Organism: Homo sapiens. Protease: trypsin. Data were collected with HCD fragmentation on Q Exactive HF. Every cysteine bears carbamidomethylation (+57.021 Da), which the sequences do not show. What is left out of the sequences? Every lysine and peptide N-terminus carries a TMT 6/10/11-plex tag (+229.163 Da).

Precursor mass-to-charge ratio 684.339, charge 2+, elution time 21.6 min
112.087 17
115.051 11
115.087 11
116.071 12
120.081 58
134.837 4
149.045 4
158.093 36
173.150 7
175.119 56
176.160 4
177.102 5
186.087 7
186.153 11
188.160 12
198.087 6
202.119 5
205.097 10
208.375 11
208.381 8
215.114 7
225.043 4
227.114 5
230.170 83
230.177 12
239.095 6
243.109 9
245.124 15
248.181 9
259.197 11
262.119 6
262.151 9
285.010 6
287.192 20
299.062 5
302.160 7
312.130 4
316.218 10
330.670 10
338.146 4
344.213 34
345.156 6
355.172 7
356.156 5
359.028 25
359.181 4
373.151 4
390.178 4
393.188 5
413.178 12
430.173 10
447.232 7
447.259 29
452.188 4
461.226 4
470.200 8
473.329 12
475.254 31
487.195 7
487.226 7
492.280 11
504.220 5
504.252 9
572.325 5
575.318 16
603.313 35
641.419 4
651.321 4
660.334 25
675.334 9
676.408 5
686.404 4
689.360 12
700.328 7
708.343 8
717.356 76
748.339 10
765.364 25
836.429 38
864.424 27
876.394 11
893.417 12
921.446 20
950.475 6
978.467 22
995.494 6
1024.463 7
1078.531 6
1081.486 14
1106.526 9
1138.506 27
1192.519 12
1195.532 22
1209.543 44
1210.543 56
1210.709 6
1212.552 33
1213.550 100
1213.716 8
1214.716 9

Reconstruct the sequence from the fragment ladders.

The precursor is at m/z 684.339, its charge is 2+, and its neutral mass is 1366.663 Da.

y ladder, read from the C-terminal end, beginning with water plus a proton (19.018):
y1 175.119: +156.101 = R
y2 262.151: +87.032 = S
y4 447.232: +185.081 = a gap that fits A + N, or G + Q (order open)
y5 504.252: +57.020 = G
y6 651.321: +147.069 = F
y7 708.343: +57.022 = G
y8 765.364: +57.021 = G
y9 893.417: +128.053 = Q
y10 1024.463: +131.046 = M
y11 1081.486: +57.023 = G
Beyond the last y ion, up to the whole peptide (MH+): 286.18 = G with the terminal +229.16

From a start of one proton (1.007), the b ions read from the N-terminal end:
b1 287.192: +286.185 = G with the terminal +229.16
b2 344.213: +57.021 = G
b3 475.254: +131.041 = M
b4 603.313: +128.059 = Q
b5 660.334: +57.021 = G
b6 717.356: +57.022 = G
b7 864.424: +147.068 = F
b8 921.446: +57.022 = G
b9 978.467: +57.021 = G
b10 1106.526: +128.059 = Q
MH+ less water exceeds the last b ion by 243.13, corresponding to a gap that fits R + S (order open)

Match = GGMQGGFGGQSR, mass (calc.) = 1366.661 Da.

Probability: 99%
Fragment assignments:
ion	m/z
R-NH3 immonium	112.087
internal-GG	115.051
F immonium	120.081
y1-NH3	158.093
y1	175.119
internal-GF-CO	177.102
internal-QG	186.087
internal-GF	205.097
intact tag	230.170
internal-QGG	243.109
y2-NH3	245.124
a1	259.197
internal-GGF	262.119
y2	262.151
b1	287.192
a2	316.218
b2	344.213
internal-QGGF	390.178
y4	447.232
a3	447.259
b3	475.254
y5-NH3	487.226
y10-NH3²⁺	504.220
y5	504.252
a4	575.318
b4	603.313
y6	651.321
b5	660.334
p-H2O²⁺	675.334
a6	689.360
b6-NH3	700.328
y7	708.343
b6	717.356
y8-NH3	748.339
y8	765.364
a7	836.429
b7	864.424
y9-NH3	876.394
y9	893.417
b8	921.446
a9	950.475
b9	978.467
y10	1024.463
a10	1078.531
y11	1081.486
b10	1106.526